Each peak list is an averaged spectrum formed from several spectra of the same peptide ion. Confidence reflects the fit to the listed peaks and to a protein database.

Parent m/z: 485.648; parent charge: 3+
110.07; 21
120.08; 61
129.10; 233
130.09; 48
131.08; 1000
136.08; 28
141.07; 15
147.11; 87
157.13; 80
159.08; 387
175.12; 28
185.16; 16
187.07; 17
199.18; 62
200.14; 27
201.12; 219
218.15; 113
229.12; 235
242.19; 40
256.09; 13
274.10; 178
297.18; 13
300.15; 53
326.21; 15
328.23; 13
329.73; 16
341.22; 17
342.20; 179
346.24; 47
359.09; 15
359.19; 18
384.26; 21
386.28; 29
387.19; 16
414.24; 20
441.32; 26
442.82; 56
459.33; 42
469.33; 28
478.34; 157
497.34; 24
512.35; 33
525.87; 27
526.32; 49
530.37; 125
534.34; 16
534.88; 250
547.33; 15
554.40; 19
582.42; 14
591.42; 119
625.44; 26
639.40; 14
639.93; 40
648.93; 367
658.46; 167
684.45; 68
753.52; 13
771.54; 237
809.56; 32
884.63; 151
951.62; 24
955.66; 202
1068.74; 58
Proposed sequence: SADLLAILKALKAK, probability 0.99
Modifications: none
Chemical formula: C67H123N17O18
Calculated mass: 1453.9232 Da
Share of listed intensity explained: 88%
From protein: Catalase HPII (katE, P21179)
Residues whose order the peaks leave open: none
Fragment matches:
110.07; 21 = ?
120.08; 61 = ?
129.10; 233 = y1-H2O+
130.09; 48 = y1-NH3+
131.08; 1000 = a2+
136.08; 28 = ?
141.07; 15 = b2-H2O+
147.11; 87 = y1+
157.13; 80 = ?
159.08; 387 = b2+
175.12; 28 = ?
185.16; 16 = ?
187.07; 17 = internal AD
199.18; 62 = ?
200.14; 27 = y2-H2O+
201.12; 219 = y2-NH3+
218.15; 113 = y2+
229.12; 235 = internal DL
242.19; 40 = internal LK
256.09; 13 = b3-H2O+
274.10; 178 = b3+
297.18; 13 = ?
300.15; 53 = internal ADL
326.21; 15 = ?
328.23; 13 = y3-H2O+
329.73; 16 = y6++
341.22; 17 = ?
342.20; 179 = internal DLL
346.24; 47 = y3+
359.09; 15 = ?
359.19; 18 = a4+
384.26; 21 = internal ALKA
386.28; 29 = y7++
387.19; 16 = b4+
414.24; 20 = ?
441.32; 26 = y4-H2O+
442.82; 56 = y8++
459.33; 42 = y4+
469.33; 28 = ?
478.34; 157 = y9++
497.34; 24 = ?
512.35; 33 = ?
525.87; 27 = ?
526.32; 49 = ?
530.37; 125 = y5+
534.34; 16 = ?
534.88; 250 = y10++
547.33; 15 = ?
554.40; 19 = ?
582.42; 14 = ?
591.42; 119 = y11++
625.44; 26 = ?
639.40; 14 = ?
639.93; 40 = y12-H2O++
648.93; 367 = y12++
658.46; 167 = y6+
684.45; 68 = y13++
753.52; 13 = ?
771.54; 237 = y7+
809.56; 32 = ?
884.63; 151 = y8+
951.62; 24 = ?
955.66; 202 = y9+
1068.74; 58 = y10+

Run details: The sample under study is from Escherichia coli. Fragmentation | HCD.